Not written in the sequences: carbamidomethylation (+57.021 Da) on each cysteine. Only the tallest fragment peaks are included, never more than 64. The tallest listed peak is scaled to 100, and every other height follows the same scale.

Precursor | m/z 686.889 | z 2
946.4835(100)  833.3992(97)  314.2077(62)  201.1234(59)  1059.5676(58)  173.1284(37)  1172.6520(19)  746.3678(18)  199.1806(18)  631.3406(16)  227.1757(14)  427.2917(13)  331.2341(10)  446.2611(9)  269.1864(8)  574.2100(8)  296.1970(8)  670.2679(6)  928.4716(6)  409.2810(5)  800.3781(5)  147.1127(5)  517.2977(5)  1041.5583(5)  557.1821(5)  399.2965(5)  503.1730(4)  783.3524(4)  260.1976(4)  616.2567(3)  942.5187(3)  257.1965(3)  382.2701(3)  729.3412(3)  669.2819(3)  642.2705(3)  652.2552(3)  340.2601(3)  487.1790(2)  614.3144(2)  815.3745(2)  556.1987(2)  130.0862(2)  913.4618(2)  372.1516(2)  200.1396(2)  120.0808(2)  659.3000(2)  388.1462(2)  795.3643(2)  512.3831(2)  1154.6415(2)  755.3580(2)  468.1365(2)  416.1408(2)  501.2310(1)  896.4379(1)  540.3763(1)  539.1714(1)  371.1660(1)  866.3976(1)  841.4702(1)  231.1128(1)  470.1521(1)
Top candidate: SLLLLSDNADALK
Conf.: very strong
PTMs: none
Matched peaks: {"130.0862": "y1-NH3", "147.1127": "y1", "173.1284": "a2", "199.1806": "LL-CO internal", "201.1234": "b2", "227.1757": "LL internal", "260.1976": "y2", "296.1970": "b3-H2O", "314.2077": "b3", "331.2341": "y3", "340.2601": "LLL internal", "372.1516": "NADA internal", "388.1462": "SDNA internal", "399.2965": "a4", "409.2810": "b4-H2O", "416.1408": "DNAD internal", "427.2917": "b4", "446.2611": "y4", "512.3831": "a5", "517.2977": "y5", "540.3763": "b5", "614.3144": "y6-NH3", "631.3406": "y6", "729.3412": "y7-NH3", "746.3678": "y7", "833.3992": "y8", "928.4716": "y9-H2O", "946.4835": "y9", "1041.5583": "y10-H2O", "1059.5676": "y10", "1154.6415": "y11-H2O", "1172.6520": "y11"}

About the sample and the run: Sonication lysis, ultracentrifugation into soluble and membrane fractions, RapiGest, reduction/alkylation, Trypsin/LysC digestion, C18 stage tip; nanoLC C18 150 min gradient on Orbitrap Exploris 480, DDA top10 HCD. Cleaved with trypsin. The data come from Orbitrap Exploris 480.